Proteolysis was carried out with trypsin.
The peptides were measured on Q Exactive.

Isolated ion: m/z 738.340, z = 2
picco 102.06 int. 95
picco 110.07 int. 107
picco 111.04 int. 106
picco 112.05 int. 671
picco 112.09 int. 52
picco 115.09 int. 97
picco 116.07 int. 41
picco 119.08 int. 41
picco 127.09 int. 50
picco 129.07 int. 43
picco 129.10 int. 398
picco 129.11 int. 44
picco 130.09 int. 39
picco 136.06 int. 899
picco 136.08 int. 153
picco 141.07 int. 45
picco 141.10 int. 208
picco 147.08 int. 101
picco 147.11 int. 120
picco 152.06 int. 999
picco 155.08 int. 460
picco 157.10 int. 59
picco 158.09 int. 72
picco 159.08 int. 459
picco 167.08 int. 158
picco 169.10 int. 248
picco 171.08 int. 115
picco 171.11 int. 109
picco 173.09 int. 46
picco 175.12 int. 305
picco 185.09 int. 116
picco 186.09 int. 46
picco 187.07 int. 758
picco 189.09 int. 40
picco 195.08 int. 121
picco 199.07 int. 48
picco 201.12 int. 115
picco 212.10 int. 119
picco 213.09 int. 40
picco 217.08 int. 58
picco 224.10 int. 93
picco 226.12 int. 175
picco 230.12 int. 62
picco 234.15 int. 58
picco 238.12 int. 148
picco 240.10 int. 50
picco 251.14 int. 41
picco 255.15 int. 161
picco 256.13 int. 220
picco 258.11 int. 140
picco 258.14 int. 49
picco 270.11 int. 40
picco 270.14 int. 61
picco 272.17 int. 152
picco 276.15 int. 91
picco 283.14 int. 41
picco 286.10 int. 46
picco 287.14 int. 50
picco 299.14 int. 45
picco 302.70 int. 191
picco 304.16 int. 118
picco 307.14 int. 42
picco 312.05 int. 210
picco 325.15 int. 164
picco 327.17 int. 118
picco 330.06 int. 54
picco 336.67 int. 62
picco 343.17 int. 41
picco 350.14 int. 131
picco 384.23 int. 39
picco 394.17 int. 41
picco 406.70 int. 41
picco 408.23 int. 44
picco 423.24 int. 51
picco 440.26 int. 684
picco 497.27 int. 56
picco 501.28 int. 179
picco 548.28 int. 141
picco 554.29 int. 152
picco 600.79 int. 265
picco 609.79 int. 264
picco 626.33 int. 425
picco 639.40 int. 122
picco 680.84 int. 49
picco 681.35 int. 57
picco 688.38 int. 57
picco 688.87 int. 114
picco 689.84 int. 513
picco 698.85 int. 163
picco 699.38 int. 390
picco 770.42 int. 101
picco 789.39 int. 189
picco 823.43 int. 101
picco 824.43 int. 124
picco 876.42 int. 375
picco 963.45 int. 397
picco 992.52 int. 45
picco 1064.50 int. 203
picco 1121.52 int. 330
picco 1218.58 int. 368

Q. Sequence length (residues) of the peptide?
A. 15 amino acid residues.

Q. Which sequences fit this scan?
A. DAAPGTSSYGEPAPR, probability 99%

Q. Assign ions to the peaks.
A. 175.12: y(1) | 272.17: y(2) | 440.26: y(4) | 626.33: y(6) | 789.39: y(7) | 876.42: y(8) | 963.45: y(9) | 1064.50: y(10) | 1121.52: y(11) | 1218.58: y(12) | 609.79: y(12)++ | 680.84: y(14)++ | 187.07: b(2) | 258.11: b(3) | 158.09: y(1)-NH3 | 255.15: y(2)-NH3 | 423.24: y(4)-NH3 | 600.79: y(12)-H2O++ | 240.10: b(3)-H2O | 394.17: b(5)-H2O | 159.08: a(2) | 230.12: a(3) | 226.12: internal APG | 238.12: internal PGT-H2O | 256.13: internal PGT | 327.17: internal APGT | 350.14: internal YGE | 102.06: imm(E) | 112.09: imm(R-NH3) | 129.11: imm(R) | 136.08: imm(Y)

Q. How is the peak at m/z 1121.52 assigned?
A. The ion at m/z 1121.52 is y(11), corresponding to the last 11 residues (GTSSYGEPAPR), charge 1+.